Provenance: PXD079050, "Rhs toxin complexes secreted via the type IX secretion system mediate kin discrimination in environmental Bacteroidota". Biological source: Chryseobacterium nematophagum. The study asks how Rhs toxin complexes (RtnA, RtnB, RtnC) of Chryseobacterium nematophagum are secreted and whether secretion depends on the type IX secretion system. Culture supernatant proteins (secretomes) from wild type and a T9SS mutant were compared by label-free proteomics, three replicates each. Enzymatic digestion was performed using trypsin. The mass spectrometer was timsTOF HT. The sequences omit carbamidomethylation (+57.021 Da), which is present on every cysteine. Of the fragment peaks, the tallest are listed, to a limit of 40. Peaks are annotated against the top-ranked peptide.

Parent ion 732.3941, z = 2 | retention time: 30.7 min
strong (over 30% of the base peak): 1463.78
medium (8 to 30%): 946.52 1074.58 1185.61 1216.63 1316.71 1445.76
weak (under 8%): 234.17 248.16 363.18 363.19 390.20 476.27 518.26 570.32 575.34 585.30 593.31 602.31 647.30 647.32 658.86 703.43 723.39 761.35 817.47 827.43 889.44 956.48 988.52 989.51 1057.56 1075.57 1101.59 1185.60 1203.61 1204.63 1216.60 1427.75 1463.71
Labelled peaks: 248.16 is y2 +TK, 363.18 is y3 +D, 476.27 is y4 +L, 575.34 is y5 +V, 703.43 is y6 +K, 817.47 is y7 +N, 946.52 is y8 +Q[Deamidated], 1074.58 is y9 +Q, 1203.61 is y10 +E, 602.31 is y10++, 1316.71 is y11 +L, 658.86 is y11++, 390.20 is b3 +FLE, 518.26 is b4 +Q, 647.30 is b5 +Q[Deamidated], 761.35 is b6 +N, 889.44 is b7 +K, 988.52 is b8 +V, 1101.59 is b9 +L, 1216.63 is b10 +D, 1057.56 is y9-NH3, 1185.61 is y10-H2O, 593.31 is y10-H2O++, 723.39 is parent-H2O++, 1463.78 is parent, 1204.63 is y10 isotope
Hits:
1) FLEQQ[Deamidated]NKVLDTK - near certain, 99%
Modifications: deamidation on Q5 | Error: +4.7 ppm | Explained intensity: 83% | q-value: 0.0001 | Observed mass: 1462.774 Da | Order not fixed by the main ion series: T11-K12